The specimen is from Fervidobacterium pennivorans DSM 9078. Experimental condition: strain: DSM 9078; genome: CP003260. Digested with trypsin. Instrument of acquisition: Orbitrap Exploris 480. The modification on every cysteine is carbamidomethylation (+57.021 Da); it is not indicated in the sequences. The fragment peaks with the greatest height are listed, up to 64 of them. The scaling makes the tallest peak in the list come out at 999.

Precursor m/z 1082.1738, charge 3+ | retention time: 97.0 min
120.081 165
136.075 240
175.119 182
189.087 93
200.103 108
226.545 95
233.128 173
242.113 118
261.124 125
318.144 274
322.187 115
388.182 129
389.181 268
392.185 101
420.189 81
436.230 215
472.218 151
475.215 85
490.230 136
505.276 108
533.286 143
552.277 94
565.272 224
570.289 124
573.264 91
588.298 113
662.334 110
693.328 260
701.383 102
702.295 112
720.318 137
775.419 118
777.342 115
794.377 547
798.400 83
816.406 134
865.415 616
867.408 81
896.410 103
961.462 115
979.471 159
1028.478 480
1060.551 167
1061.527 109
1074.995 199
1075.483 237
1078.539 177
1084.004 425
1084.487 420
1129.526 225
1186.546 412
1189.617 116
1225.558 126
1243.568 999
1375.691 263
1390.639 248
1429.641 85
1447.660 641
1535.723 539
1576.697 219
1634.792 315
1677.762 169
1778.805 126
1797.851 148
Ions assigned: y11 = 1243.568 | y13 = 1447.660 | y7 = 865.415 | y6 = 794.377 | y8 = 1028.478 | y10 = 1186.546 | int. PYG = 318.144 | y6-17(2+) = 389.181 | y5 = 693.328 | y12 = 1390.639 | Y immonium = 136.075 | y20-17(2+) = 1075.483 | y9 = 1129.526 | y4 = 565.272 | y14 = 1576.697 | y3 = 436.230 | y1 = 175.119 | b10 = 1078.539 | int. PY-28 = 233.128 | y15 = 1677.762 | F immonium = 120.081 | b9 = 979.471 | b17 = 1797.851 | int. PYGAT = 490.230 | b8 = 816.406 | b4 = 388.182 | y16 = 1778.805 | y11-18 = 1225.558 | int. PY = 261.124 | b6-18 = 570.289 | b3-18 = 242.113 | b9-18 = 961.462 | y2 = 322.187 | b6 = 588.298 | int. AQ = 200.103 | b7 = 701.383 | b2 = 189.087 | y13-18 = 1429.641 | b5 = 475.215 | b8-18 = 798.400
Shortlist:
  STAQSLLDYVPYGATTEGFGGTYATQENFR	very high, 99%
Formula: C144H210N36O50 | Protein: D-Lysine 5,6-aminomutase alpha subunit (Ferpe_0545, H9UAZ0) | Position in protein: 188-217 | Organism: Fervidobacterium pennivorans